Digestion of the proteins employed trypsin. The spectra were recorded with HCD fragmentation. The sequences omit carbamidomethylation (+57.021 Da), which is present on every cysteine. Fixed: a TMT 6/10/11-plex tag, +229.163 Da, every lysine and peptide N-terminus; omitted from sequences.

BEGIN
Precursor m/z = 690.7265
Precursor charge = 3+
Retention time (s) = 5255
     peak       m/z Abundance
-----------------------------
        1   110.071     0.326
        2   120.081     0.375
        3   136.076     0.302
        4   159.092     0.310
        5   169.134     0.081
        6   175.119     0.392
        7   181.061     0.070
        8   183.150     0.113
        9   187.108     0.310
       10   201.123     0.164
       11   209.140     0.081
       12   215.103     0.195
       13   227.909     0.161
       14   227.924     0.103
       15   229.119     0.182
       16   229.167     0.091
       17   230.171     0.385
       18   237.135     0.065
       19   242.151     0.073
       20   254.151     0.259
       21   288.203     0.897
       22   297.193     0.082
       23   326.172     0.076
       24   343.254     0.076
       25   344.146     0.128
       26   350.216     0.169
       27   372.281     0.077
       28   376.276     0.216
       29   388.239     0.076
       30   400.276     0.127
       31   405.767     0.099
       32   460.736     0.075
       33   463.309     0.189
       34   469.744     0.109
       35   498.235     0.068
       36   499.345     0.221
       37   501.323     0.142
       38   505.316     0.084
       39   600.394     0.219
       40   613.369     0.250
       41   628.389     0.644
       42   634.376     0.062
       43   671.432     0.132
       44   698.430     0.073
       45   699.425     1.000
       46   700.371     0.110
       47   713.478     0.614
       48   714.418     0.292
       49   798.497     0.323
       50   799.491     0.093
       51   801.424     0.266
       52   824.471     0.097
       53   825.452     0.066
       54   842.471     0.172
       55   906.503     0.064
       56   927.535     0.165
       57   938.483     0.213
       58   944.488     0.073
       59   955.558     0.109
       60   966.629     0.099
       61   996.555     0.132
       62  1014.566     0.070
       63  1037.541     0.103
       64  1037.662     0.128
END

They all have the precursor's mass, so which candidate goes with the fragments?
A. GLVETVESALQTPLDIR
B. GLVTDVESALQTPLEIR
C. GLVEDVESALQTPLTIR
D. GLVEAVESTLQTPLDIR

D = GLVEAVESTLQTPLDIR.

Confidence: confident
Annotated peaks: 175.119 y1; 201.123 internal-VE-CO; 229.119 internal-VE; 230.171 tag ion; 242.151 internal-LQ; 288.203 y2; 326.172 internal-PLD; 372.281 a2; 400.276 b2; 499.345 b3; 600.394 a4; 613.369 y5; 628.389 b4; 671.432 a5; 699.425 b5; 714.418 y6; 798.497 b6; 824.471 y7-H2O; 825.452 y7-NH3; 842.471 y7; 927.535 b7; 955.558 y8; 996.555 b8-H2O; 1014.566 b8